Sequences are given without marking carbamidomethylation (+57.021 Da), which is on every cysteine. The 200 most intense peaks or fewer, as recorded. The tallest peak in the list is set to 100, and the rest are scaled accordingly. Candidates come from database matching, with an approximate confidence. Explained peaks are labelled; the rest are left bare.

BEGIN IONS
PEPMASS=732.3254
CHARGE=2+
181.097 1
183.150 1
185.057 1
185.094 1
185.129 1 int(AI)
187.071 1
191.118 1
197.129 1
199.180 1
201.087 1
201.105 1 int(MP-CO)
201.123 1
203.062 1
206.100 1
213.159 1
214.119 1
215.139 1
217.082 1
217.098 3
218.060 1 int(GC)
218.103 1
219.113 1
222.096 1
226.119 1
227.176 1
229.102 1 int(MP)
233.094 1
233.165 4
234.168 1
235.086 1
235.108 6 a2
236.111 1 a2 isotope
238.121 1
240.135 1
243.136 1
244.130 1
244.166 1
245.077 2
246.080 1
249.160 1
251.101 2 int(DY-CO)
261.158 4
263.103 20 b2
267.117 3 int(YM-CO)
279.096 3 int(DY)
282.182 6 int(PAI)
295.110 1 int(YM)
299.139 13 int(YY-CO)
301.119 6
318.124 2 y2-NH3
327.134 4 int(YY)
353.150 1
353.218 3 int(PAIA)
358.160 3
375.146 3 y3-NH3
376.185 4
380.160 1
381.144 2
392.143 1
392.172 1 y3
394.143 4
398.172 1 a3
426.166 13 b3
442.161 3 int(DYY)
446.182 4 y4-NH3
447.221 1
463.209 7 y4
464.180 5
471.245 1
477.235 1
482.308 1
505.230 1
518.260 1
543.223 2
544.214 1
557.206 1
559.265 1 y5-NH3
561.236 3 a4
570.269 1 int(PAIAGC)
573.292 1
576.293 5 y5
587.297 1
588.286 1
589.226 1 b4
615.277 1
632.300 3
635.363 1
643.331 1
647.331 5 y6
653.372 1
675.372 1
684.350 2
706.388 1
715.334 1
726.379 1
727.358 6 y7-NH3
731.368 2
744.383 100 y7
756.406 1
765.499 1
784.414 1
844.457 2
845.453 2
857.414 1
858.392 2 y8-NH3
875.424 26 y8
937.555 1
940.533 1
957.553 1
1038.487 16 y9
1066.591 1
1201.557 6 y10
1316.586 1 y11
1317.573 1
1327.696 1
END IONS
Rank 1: FDYYMPAIAGCR (99%)
PTMs: only the fixed ones
Chemical formula: C66H94N16O18S2
Mass error: -0.7 ppm
Bonds covered: 9 of 11

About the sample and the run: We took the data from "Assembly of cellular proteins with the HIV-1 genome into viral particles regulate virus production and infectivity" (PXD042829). The material is from Homo sapiens. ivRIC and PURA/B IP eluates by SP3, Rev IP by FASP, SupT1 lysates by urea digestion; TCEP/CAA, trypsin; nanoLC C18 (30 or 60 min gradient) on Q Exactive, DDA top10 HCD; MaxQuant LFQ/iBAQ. Sample details: strain: SupT1; material: whole-cell lysate; dataset: whole-cell proteome. Protease used: trypsin. Analysis was carried out on Q Exactive. Charge deconvolution was applied to those fragments whose charge was readable.